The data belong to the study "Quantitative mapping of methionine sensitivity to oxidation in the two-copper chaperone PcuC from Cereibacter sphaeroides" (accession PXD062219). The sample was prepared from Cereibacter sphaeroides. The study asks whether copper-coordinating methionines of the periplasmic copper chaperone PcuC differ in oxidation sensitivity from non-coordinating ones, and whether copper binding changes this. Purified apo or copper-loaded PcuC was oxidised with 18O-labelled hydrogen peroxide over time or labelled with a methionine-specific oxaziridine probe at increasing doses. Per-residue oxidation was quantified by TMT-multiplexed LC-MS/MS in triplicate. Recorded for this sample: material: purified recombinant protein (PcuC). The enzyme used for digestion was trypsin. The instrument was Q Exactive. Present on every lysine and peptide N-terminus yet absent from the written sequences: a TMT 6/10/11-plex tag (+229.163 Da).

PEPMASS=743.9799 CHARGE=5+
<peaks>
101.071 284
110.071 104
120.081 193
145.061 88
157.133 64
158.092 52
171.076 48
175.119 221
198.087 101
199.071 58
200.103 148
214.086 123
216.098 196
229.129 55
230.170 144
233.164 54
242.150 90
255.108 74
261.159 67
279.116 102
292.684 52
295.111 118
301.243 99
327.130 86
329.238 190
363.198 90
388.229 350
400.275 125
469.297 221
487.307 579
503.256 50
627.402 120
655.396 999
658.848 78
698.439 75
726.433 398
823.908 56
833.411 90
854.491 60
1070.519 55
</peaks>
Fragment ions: 175.119 y(1) +R; 388.229 y(4) +AAA; 503.256 y(5) +D; 833.411 y(9); 658.848 y(13)^2; 823.908 y(17)^2; 1070.519 y(21)^2; 329.238 b(1) +V; 400.275 b(2) +A; 487.307 b(3) +S; 655.396 b(5) +PA; 726.433 b(6) +A; 854.491 b(7) +Q; 158.092 y(1)-NH3; 229.129 y(2)-NH3; 469.297 b(3)-H2O; 301.243 a(1); 627.402 a(5); 698.439 a(6); 145.061 internal SG; 198.087 internal QS-H2O; 200.103 internal AQ; 216.098 internal QS; 233.164 internal IF-CO; 242.150 internal GAI; 261.159 internal IF; 295.111 internal FM[+15.9949]; 101.071 immonium Q; 110.071 immonium H; 120.081 immonium F; 230.170 whole tag
Best candidate: VASPAAQSGAIFM[+15.9949]VIENHGASDDRLVSAATDAAAR with an M+1 precursor (90%)
Modifications: oxidation on M13 | Theoretical neutral mass: 3713.8634 Da | Bond coverage: 13 of 34 | Neutral mass: 3714.863 Da (M+1 peak)